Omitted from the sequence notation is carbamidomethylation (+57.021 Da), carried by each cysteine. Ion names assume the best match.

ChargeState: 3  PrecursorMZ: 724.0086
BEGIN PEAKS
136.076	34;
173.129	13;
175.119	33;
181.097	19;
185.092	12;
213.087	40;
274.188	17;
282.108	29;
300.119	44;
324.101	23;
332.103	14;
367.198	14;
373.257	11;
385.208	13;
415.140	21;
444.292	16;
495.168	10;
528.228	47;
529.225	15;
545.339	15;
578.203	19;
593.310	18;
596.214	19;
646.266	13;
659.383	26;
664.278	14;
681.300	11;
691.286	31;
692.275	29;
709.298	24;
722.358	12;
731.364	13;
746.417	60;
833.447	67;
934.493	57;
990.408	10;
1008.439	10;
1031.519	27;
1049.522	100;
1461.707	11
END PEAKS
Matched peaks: 175.119 [y1+ +R], 274.188 [y2+ +V], 373.257 [y3+ +V], 444.292 [y4+ +A], 545.339 [y5+ +T], 659.383 [y6+ +N], 746.417 [y7+ +S], 833.447 [y8+ +S], 934.493 [y9+ +T], 1049.522 [y10+ +D], 1461.707 [y14+], 731.364 [y14++], 324.101 [b2+ +YC], 495.168 [b4+ +GN], 596.214 [b5+ +T], 709.298 [b6+ +I], 1031.519 [y10-H2O+], 722.358 [y14-H2O++], 578.203 [b5-H2O+], 691.286 [b6-H2O+], 692.275 [b6-NH3+], 990.408 [b9-H2O+], 681.300 [a6+], 185.092 [int(PD-CO)], 213.087 [int(PD)], 282.108 [int(PDS-H2O)], 300.119 [int(PDS)], 332.103 [int(CGN)], 528.228 [int(PDSID)], 136.076 [imm(Y)]
Candidate: YCGNTIPDSIDTSSNTAVVR
Certainty: firm, 99%
PTMs: only the fixed ones
Molecular formula: C89H144N26O35S
Bond coverage: 14 of 19
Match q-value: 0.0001
Protein: Cubilin (CUBN, O60494)
Location: 2410-2429
Organism: Homo sapiens
Stretches of unproven order: Y1-C2, G3-N4, P7-I10

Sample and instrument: Sample organism: Homo sapiens. Kidney biopsies from children and adults with idiopathic nephrotic syndrome, classified as minimal change disease or focal segmental glomerulosclerosis across three age groups, were laser-microdissected into glomeruli and tubulointerstitium and analysed by label-free proteomics. The aim was to find proteomic patterns related to histological pattern and age. Recorded for this sample: material: laser-microdissected kidney biopsy tissue (FFPE); clinical group: idiopathic nephrotic syndrome. Proteolysis: trypsin. Instrument: Orbitrap Exploris 480; fragmentation: HCD.